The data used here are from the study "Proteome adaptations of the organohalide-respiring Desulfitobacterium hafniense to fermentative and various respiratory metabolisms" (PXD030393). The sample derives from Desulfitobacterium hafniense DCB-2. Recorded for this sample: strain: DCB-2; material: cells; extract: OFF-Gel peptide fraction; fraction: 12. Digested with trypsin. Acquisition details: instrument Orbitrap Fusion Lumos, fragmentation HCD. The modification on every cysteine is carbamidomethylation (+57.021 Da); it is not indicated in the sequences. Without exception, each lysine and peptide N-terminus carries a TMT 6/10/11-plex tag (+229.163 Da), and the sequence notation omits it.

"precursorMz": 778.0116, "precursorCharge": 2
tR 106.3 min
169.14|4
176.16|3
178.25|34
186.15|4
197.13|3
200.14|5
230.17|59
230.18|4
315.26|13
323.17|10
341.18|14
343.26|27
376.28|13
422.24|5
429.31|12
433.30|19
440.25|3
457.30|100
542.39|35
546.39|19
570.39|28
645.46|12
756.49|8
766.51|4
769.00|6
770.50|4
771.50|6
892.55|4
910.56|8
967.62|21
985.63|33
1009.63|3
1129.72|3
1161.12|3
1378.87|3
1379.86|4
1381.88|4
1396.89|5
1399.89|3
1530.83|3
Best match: LNIP(+15.99)VQVLGK (0.65)
Assignments: [(457.30, "b2"), (230.17, "intact tag"), (542.39, "a3"), (985.63, "y7"), (570.39, "b3"), (343.26, "b1"), (433.30, "y2"), (546.39, "y3"), (341.18, "int NIP(+15.99)"), (376.28, "y1"), (315.26, "a1"), (645.46, "y4"), (429.31, "a2"), (910.56, "b6"), (756.49, "y5-NH3"), (769.00, "precursor-H2O 2+"), (892.55, "b6-H2O"), (1009.63, "b7"), (440.25, "int NIP(+15.99)V")]